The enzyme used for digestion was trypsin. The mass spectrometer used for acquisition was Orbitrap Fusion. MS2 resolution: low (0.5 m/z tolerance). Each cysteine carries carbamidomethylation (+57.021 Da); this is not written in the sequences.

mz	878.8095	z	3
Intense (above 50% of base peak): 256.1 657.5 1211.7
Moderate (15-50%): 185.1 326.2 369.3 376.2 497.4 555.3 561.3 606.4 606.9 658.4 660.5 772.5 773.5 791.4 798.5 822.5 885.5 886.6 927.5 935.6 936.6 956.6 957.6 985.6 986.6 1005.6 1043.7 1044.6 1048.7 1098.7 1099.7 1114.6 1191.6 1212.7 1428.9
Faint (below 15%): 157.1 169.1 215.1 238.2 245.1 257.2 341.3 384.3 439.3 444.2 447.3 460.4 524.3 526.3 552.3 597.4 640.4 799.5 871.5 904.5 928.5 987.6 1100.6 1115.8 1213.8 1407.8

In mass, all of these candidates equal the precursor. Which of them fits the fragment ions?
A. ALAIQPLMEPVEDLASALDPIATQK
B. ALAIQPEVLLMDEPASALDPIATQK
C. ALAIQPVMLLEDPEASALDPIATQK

B

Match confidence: 0.99
Peaks accounted for:
| m/z | ion |
|---|---|
| 376.2 | y3 |
| 447.3 | y4 |
| 657.5 | y6 |
| 772.5 | y7 |
| 885.5 | y8 |
| 956.6 | y9 |
| 1043.7 | y10 |
| 1114.6 | y11 |
| 1211.7 | y12 |
| 606.4 | y12++ |
| 185.1 | b2 |
| 256.1 | b3 |
| 369.3 | b4 |
| 497.4 | b5 |
| 822.5 | b8 |
| 935.6 | b9 |
| 1048.7 | b10 |
| 640.4 | y6-NH3 |
| 597.4 | y12-H2O++ |
| 238.2 | b3-H2O |
| 157.1 | a2 |
| 341.3 | a4 |
| 658.4 | y6 isotope |
| 773.5 | y7 isotope |
| 886.6 | y8 isotope |
| 936.6 | b9 isotope |
| 957.6 | y9 isotope |
| 1044.6 | y10 isotope |
| 1115.8 | y11 isotope |
| 1212.7 | y12 isotope |